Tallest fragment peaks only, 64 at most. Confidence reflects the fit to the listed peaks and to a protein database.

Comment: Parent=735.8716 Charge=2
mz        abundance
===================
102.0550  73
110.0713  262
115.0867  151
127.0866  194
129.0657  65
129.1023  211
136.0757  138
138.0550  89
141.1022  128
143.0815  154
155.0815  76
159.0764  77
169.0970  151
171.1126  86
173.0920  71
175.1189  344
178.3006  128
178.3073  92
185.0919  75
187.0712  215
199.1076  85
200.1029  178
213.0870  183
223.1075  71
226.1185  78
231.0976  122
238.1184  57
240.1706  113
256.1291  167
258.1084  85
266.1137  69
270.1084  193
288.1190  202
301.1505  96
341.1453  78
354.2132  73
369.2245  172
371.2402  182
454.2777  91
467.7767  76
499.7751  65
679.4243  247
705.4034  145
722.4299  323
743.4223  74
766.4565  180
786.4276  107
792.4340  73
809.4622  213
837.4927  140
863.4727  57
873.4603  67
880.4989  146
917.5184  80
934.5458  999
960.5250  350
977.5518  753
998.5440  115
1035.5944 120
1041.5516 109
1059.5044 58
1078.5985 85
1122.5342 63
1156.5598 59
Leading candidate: AAGETPASPK[Carbamyl]M[Oxidation]PVR (very weak)
Ion assignments:
imm(E): 102.0550
a2: 115.0867
b2: 143.0815
y1: 175.1189
b3: 200.1029
y3-NH3: 354.2132
y3: 371.2402
y4-CH4SO: 454.2777
y6-CH4SO: 722.4299
y6: 786.4276
y7-CH4SO: 809.4622
y7: 873.4603
y8-CH4SO: 880.4989
y9-CH4SO: 977.5518
y9: 1041.5516
y10-CH4SO: 1078.5985

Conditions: The biological material was derived from Scylla paramamosain. Digestion protease: trypsin. Instrument: Orbitrap Fusion Lumos; fragmentation: HCD.